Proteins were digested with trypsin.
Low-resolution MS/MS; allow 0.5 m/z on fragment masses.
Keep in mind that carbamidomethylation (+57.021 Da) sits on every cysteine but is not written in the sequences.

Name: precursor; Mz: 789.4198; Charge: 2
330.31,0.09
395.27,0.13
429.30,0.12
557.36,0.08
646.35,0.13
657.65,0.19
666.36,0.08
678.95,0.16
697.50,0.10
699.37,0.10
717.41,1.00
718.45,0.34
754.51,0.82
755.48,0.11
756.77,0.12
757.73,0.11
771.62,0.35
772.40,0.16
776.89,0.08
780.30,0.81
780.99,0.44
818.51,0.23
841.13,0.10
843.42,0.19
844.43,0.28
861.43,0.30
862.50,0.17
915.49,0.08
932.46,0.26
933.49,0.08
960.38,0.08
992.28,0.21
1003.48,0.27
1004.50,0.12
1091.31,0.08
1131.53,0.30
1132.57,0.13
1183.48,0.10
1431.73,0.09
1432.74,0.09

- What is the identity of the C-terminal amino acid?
  Residue: lysine (K).

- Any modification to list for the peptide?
  No modification to report.

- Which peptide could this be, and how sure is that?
  VFTVQANTPPQTFK [firm]

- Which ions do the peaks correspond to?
  395.27 -> y3, 717.41 -> y6, 818.51 -> y7, 932.46 -> y8, 1003.48 -> y9, 1131.53 -> y10, 666.36 -> y12++, 646.35 -> b6, 861.43 -> b8, 1183.48 -> b11, 1431.73 -> b13, 699.37 -> y6-H2O, 915.49 -> y8-NH3, 330.31 -> b3-H2O, 429.30 -> b4-H2O, 843.42 -> b8-H2O, 844.43 -> b8-NH3, 557.36 -> b5-H2O or y10-H2O++, 780.30 -> prec-H2O++, 718.45 -> y6 M+1, 862.50 -> b8 M+1, 933.49 -> y8 M+1, 1004.50 -> y9 M+1, 1132.57 -> y10 M+1, 1432.74 -> b13 M+1

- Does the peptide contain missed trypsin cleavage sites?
  No.

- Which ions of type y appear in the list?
  y3, y6, y7, y8, y9, y10 and y12.

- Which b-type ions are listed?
  b6, b8, b11 and b13.